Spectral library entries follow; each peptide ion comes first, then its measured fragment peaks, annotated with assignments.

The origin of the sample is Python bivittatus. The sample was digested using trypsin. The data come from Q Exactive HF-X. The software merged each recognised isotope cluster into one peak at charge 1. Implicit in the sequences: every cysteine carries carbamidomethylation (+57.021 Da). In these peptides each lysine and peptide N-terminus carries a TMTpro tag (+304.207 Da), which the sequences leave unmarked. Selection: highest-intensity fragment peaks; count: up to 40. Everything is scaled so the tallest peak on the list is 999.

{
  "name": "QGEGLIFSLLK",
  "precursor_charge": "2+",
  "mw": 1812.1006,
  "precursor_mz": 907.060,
  "msms": {"110.072": 27, "120.081": [38, "immonium F"], "230.170": 112, "232.177": 25, "233.180": 53, "305.214": [95, "intact tag"], "388.288": 27, "405.278": [33, "a1"], "433.273": [159, "b1"], "451.320": [331, "y1"], "490.294": [33, "b2"], "564.404": [166, "y2"], "591.342": [24, "a3"], "619.338": [100, "b3"], "676.359": [68, "b4"], "677.488": [71, "y3"], "761.447": [78, "a5"], "764.520": [136, "y4"], "789.443": [258, "b5"], "874.534": [35, "a6"], "902.527": [232, "b6"], "911.589": [190, "y5"], "1024.672": [81, "y6"], "1049.596": [133, "b7"], "1118.615": [56, "b8-H2O"], "1136.627": [106, "b8"], "1194.777": [77, "y8"], "1221.713": [26, "a9"], "1231.701": [82, "b9-H2O"], "1249.712": [84, "b9"], "1362.795": [105, "b10"], "1380.843": [94, "y10"], "1508.899": 26, "1583.943": 42, "1634.950": 37, "1639.967": 61, "1651.971": 291, "1656.986": 536, "1795.089": 66, "1813.108": [999, "precursor"]}
}
Reliability: secure

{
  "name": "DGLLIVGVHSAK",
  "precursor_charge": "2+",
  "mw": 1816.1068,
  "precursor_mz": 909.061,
  "msms": {"110.072": [25, "immonium H"], "230.170": 69, "233.180": 30, "305.214": [43, "intact tag"], "420.241": [112, "b1"], "451.320": [124, "y1"], "477.263": [38, "b2"], "522.357": [84, "y2"], "562.352": [49, "a3"], "590.347": [138, "b3"], "609.389": [175, "y3"], "675.436": [24, "a4"], "703.431": [243, "b4"], "746.448": [216, "y4"], "816.515": [224, "b5"], "845.518": [35, "y5"], "902.538": [191, "y6"], "915.584": [153, "b6"], "972.604": [108, "b7"], "1001.606": [154, "y7"], "1043.678": [21, "a8"], "1071.673": [119, "b8"], "1114.690": [83, "y8"], "1180.739": [25, "a9"], "1208.735": [64, "b9"], "1227.775": [51, "y9"], "1241.752": 25, "1295.763": [45, "b10"], "1366.803": [26, "b11"], "1397.880": [99, "y11"], "1512.905": 35, "1584.942": 18, "1587.949": 30, "1638.958": 26, "1642.977": 62, "1655.975": 207, "1660.791": 29, "1660.991": 408, "1799.102": 70, "1817.113": [999, "precursor"]}
}
Reliability: secure

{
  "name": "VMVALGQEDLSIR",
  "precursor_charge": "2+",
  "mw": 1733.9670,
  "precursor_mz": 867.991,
  "msms": {"110.072": 29, "120.081": 23, "175.119": [125, "y1"], "230.170": 78, "288.203": [32, "y2"], "305.214": [93, "intact tag"], "323.225": 40, "358.208": [18, "y3-NH3"], "375.235": [25, "y3"], "376.288": [101, "a1"], "404.283": [231, "b1"], "418.298": 18, "451.319": 33, "488.319": [315, "y4"], "535.323": [133, "b2"], "603.346": [58, "y5"], "606.397": [21, "a3"], "634.392": [110, "b3"], "705.428": [136, "b4"], "818.512": [74, "b5"], "859.486": 17, "875.535": [26, "b6"], "917.468": [31, "y8"], "918.471": 48, "1003.592": [27, "b7"], "1030.552": [62, "y9"], "1101.590": [122, "y10"], "1201.661": 74, "1248.664": 54, "1332.700": 210, "1430.767": 42, "1503.801": 20, "1506.813": 58, "1557.815": 21, "1562.833": 116, "1575.838": 212, "1579.853": 999, "1605.841": 23, "1608.856": 32, "1735.974": 935}
}
Reliability: secure

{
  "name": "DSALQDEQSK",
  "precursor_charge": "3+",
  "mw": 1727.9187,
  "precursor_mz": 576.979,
  "msms": {"110.072": 282, "120.081": 75, "175.119": 95, "181.061": 76, "199.071": 93, "217.082": [106, "DE-CO internal"], "226.082": 77, "227.066": [144, "DE-H2O internal"], "230.170": 161, "233.180": 80, "240.098": 94, "242.150": [61, "LQ internal"], "243.134": 60, "244.093": [176, "QD internal"], "245.077": [135, "DE internal"], "305.214": [207, "intact tag"], "323.225": 195, "340.150": 67, "355.125": [64, "QDE-H2O internal"], "357.177": [78, "LQD internal"], "373.135": [64, "QDE internal"], "388.288": 139, "420.241": [193, "b1"], "451.320": [681, "y1"], "489.263": [72, "b2-H2O"], "507.274": [364, "b2"], "538.352": [999, "y2"], "550.316": [284, "a3"], "560.301": [148, "b3-H2O"], "631.373": 56, "648.401": [162, "y3-H2O"], "649.383": [221, "y3-NH3"], "663.400": [181, "a4"], "666.411": [221, "y3"], "691.395": [833, "b4"], "795.453": [59, "y4"], "819.453": [193, "b5"], "934.480": [100, "b6"], "935.483": [111, "b6 isotope"], "1063.523": [69, "b7"]}
}
Reliability: secure

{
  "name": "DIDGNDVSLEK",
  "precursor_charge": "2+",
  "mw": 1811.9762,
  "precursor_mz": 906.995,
  "msms": {"110.072": 19, "230.170": 128, "232.177": 34, "233.180": 74, "305.214": [98, "intact tag"], "323.225": 28, "388.288": 38, "418.297": 26, "420.241": [175, "b1"], "451.320": [209, "y1"], "533.325": [48, "b2"], "580.363": [112, "y2"], "648.352": [213, "b3"], "693.446": [70, "y3"], "705.373": [18, "b4"], "780.479": [157, "y4"], "819.415": [34, "b5"], "879.547": [122, "y5"], "897.989": [58, "precursor-H2O 2+"], "934.443": [232, "b6"], "994.571": [36, "y6"], "1005.507": 35, "1008.510": 33, "1033.512": [115, "b7"], "1102.530": [41, "b8-H2O"], "1120.542": [92, "b8"], "1165.638": [161, "y8"], "1215.614": [44, "b9-H2O"], "1233.624": [59, "b9"], "1280.666": [50, "y9"], "1362.671": [89, "b10"], "1393.747": [51, "y10"], "1508.777": 28, "1580.804": 23, "1583.816": 33, "1634.831": 57, "1638.841": 88, "1651.844": 271, "1656.860": 475, "1812.979": [999, "precursor"]}
}
Reliability: secure